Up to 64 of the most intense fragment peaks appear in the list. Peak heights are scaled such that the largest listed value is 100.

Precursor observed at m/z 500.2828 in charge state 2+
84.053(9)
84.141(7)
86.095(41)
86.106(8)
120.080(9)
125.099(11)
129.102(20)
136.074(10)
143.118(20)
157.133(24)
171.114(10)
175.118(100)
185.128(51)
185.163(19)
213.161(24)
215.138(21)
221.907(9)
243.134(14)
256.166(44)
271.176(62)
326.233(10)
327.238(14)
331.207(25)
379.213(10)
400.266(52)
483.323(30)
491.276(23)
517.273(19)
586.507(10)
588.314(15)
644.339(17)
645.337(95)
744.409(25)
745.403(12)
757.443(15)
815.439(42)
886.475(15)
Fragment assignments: y1 +R 175.118, y3 +GV 331.207, y5 +AN(deam) 517.273, y6 +A 588.314, y7 +G 645.337, y8 +V 744.409, y9 +A 815.439, y10 +A 886.475, b2 +IA 185.128, b3 +A 256.166, a2 157.133, parent-H2O²⁺ 491.276, AV-CO internal 143.118, AV internal 171.114, immonium L/I 86.095
Peptide call: IAAVGAAN(deam)GVR
How sure: 98%
Close rivals: -
Mods: deamidation on N8 | Theoretical neutral mass: 998.5509 Da | Precursor error: +0.2 ppm | Share of listed intensity explained: 58% | Bond coverage: 8 of 10 | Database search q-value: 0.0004 | Neutral mass: 998.551 Da | Order not shown by the fragments: A7-N8, G9-V10

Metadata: Sample details: organism: Saccharomyces cerevisiae. Peptides were produced with trypsin as the protease. These are HCD spectra.